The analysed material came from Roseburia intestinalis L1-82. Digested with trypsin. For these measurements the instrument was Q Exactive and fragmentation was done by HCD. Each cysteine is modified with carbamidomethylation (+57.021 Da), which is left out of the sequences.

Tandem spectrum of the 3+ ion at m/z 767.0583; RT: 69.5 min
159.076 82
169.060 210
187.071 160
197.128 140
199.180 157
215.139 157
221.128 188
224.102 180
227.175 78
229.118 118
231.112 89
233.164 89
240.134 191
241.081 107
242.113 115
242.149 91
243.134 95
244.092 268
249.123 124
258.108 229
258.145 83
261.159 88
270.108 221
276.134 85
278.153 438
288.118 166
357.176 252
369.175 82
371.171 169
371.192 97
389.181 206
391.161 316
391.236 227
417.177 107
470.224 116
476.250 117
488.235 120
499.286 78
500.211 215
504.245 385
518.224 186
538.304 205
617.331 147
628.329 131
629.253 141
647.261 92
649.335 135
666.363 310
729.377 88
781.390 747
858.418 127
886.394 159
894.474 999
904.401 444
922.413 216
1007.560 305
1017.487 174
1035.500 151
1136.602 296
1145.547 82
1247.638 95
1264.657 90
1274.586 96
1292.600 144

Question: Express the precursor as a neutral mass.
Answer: Neutral mass: 2298.153 Da; formula: (m/z − 1.00728) × 3.

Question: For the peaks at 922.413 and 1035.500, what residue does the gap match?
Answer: The observed gap, 113.087, agrees with the residue mass of leucine or isoleucine (L/I), 113.084.

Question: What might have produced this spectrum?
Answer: EGTFTEKEIQEIIDQFIMK
Posterior probability: 99%
Other candidates: none in contention

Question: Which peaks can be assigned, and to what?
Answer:
* 159.076 = a2+
* 169.060 = b2-H2O+
* 187.071 = b2+
* 199.180 = int. II-CO
* 215.139 = int. EI-CO
* 221.128 = int. TF-CO
* 227.175 = int. II
* 229.118 = int. ID
* 231.112 = int. TF-H2O
* 233.164 = int. FI-CO
* 240.134 = int. EK-H2O
* 242.149 = int. IQ
* 243.134 = int. EI
* 244.092 = int. DQ
* 249.123 = int. TF
* 258.108 = int. QE
* 258.145 = int. EK
* 261.159 = int. FI
* 270.108 = b3-H2O+
* 276.134 = int. QF
* 278.153 = y2+
* 288.118 = b3+
* 357.176 = int. IDQ
* 371.192 = int. EIQ
* 391.161 = int. DQF
* 391.236 = y3+
* 417.177 = b4-H2O+
* 488.235 = int. TEKE
* 499.286 = int. KEIQ
* 504.245 = int. IDQF
* 518.224 = b5-H2O+
* 538.304 = y4+
* 647.261 = b6-H2O+
* 649.335 = y5-NH3+
* 666.363 = y5+
* 781.390 = y6+
* 894.474 = y7+
* 904.401 = b8-H2O+
* 922.413 = b8+
* 1007.560 = y8+
* 1017.487 = b9-H2O+
* 1035.500 = b9+
* 1136.602 = y9+
* 1145.547 = b10-H2O+
* 1247.638 = y10-NH3+
* 1264.657 = y10+
* 1274.586 = b11-H2O+
* 1292.600 = b11+

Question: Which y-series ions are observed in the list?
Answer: y2, y3, y4, y5, y6, y7, y8, y9 and y10.

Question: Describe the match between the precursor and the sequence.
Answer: Theory gives m/z 767.0557; the error is then +3.4 ppm.

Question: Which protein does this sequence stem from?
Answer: Formate acetyltransferase (pflB, C7G8N9), residues 303 to 321.

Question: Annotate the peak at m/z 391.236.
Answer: The signal at m/z 391.236 is annotated y3+: the last 3 residues (IMK), charge 1+.